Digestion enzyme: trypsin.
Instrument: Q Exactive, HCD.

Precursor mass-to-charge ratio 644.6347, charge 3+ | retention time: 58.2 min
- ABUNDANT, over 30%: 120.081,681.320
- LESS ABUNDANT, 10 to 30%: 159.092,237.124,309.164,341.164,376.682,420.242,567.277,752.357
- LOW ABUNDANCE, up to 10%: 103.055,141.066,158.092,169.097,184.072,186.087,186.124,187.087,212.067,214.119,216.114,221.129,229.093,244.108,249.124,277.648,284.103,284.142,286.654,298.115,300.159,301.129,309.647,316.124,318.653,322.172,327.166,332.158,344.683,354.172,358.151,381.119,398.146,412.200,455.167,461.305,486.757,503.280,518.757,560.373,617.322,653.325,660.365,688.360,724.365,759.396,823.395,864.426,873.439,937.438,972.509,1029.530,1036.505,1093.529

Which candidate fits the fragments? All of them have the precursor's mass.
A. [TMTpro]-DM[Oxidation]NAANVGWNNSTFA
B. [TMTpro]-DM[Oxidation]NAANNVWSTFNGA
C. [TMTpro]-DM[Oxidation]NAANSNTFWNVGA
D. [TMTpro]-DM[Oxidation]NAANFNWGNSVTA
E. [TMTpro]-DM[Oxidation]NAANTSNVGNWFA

A

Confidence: confident
What each peak is: immonium F at 120.081, b(3)+ at 681.320, immonium W at 159.092, b(2)+ at 567.277, b(1)+ at 420.242, y(2)+ at 237.124, b(4)+ at 752.357, b(6)+ at 937.438, b(5)+ at 823.395, internal TF-CO at 221.129, b(3)-CH4SO+ at 617.322, internal GW at 244.108, b(6)-CH4SO+ at 873.439, b(4)-CH4SO+ at 688.360, internal NN at 229.093, b(5)-CH4SO+ at 759.396, internal NV at 214.119, internal NV-CO at 186.124, internal GW-CO at 216.114, b(8)+ at 1093.529, a(4)+ at 724.365, internal NA at 186.087, internal WN at 301.129, a(3)+ at 653.325, internal NNS-H2O at 298.115, internal TF at 249.124, b(2)-CH4SO+ at 503.280, b(7)+ at 1036.505, internal GWN at 358.151, internal NA-CO at 158.092, b(7)-CH4SO+ at 972.509, b(8)-CH4SO+ at 1029.530, internal NNS at 316.124